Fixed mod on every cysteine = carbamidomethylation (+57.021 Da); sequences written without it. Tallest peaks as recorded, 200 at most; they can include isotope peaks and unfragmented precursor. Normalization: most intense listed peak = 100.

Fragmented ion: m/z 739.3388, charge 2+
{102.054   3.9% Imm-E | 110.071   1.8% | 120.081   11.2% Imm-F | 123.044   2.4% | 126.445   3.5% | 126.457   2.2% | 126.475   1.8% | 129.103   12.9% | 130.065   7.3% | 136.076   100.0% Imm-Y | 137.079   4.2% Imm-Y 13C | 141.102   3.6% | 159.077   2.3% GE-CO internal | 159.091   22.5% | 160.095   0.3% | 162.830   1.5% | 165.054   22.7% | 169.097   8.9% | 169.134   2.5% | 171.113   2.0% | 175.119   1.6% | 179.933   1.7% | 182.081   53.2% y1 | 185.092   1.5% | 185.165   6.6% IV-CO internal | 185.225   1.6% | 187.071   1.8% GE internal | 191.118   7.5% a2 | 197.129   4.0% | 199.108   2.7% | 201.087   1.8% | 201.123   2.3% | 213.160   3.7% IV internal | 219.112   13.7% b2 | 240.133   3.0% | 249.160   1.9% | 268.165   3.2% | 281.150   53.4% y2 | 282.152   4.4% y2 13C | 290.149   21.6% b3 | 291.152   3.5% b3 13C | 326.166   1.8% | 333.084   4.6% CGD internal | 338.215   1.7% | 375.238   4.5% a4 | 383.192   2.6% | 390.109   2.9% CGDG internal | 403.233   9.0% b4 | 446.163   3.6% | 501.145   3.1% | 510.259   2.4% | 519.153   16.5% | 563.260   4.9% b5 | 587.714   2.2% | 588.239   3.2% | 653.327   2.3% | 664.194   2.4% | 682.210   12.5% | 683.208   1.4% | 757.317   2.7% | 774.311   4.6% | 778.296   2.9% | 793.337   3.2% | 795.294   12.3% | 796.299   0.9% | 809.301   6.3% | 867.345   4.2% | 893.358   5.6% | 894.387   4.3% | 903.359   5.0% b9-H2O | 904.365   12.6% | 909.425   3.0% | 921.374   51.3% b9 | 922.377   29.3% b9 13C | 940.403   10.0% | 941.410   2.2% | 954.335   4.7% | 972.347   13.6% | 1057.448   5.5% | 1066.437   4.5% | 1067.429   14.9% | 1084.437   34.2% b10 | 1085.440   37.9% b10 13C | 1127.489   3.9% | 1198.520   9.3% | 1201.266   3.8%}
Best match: FAAICGDGEYIVY (confident)
Mods: only the fixed ones
Chemical formula: C68H96N14O21S
Monoisotopic mass: 1476.6595 Da
Precursor mass error: +2.4 ppm
Backbone bonds with an ion: 8 of 12
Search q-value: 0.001
Source protein: Coatomer subunit beta' (SMACR_03013, A0A8S8ZFS9)
Location: 364-376
Termini: one end was not made by the enzyme

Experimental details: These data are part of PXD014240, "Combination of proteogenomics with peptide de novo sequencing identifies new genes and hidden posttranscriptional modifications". Species: Sordaria macrospora. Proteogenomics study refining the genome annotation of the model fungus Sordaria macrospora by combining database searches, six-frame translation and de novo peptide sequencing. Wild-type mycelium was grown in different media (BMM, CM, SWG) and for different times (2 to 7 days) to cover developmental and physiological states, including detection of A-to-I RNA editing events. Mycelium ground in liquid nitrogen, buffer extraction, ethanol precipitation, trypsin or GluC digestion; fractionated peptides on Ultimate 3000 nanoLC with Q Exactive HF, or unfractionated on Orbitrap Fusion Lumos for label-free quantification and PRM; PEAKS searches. Peptides were generated by digestion with trypsin.